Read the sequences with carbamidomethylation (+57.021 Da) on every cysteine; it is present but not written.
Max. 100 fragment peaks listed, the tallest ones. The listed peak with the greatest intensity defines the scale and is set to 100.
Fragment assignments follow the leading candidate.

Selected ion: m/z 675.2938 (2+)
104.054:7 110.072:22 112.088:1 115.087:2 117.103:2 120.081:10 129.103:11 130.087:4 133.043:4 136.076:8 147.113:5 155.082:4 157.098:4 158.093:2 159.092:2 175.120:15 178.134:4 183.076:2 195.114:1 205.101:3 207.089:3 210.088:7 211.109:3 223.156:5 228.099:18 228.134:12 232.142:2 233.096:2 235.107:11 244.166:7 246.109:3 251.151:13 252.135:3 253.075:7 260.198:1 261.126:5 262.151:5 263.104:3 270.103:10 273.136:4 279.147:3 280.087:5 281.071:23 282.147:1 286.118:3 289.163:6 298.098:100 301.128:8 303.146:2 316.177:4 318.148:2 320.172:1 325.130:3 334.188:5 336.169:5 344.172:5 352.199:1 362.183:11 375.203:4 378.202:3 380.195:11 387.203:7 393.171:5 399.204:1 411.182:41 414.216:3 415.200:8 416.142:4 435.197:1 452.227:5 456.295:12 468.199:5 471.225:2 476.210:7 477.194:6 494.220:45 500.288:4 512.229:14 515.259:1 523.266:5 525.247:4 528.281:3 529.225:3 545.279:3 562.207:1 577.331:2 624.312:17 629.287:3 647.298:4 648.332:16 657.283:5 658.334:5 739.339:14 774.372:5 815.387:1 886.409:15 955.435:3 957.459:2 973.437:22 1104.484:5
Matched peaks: 175.12 = y1, 232.14 = y2, 289.16 = y3, 452.23 = y4, 523.27 = y5, 624.31 = y6, 739.34 = y7, 886.41 = y8, 973.44 = y9, 1104.48 = y10, 246.11 = b3, 158.09 = y1-NH3, 435.20 = y4-NH3, 955.44 = y9-H2O, 228.10 = b3-H2O, 104.05 = imm(M), 112.09 = imm(R-NH3), 120.08 = imm(F), 136.08 = imm(Y)
Peptide call: GSTMSFDTAYGGR
Estimated confidence: 0.99
Modified residues: none; Formula: C56H84N16O21S; Precursor error: +0.9 ppm; Share of listed intensity explained: 21%; Protein match: Glucan synthesis regulatory protein (cot-2, P38678); Protein positions: 63-75; Species: Neurospora crassa

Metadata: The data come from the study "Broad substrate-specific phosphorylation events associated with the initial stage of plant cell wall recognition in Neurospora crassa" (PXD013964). The material is from Neurospora crassa. The study asks how Neurospora crassa changes protein phosphorylation in the first minutes after sensing plant cell wall-related sugars. Sucrose-grown wild-type mycelium was starved briefly, then shifted for 2 min to D-galacturonic acid plus L-rhamnose, D-glucose, D-xylose, cellobiose or glucomannodextrins, or kept for 1 h without carbon, with 4 biological replicates. Global proteome and IMAC-enriched phosphoproteome were measured label-free. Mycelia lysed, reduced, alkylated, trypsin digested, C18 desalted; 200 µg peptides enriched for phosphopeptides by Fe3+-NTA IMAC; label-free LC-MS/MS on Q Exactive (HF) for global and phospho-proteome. Sample details: strain: FGSC 2489; genotype: wild type; medium: Vogel's salts, pre-grown on 2% sucrose; treatment: cellobiose; dose: 0.5%; time: 2 minute. Protease: trypsin.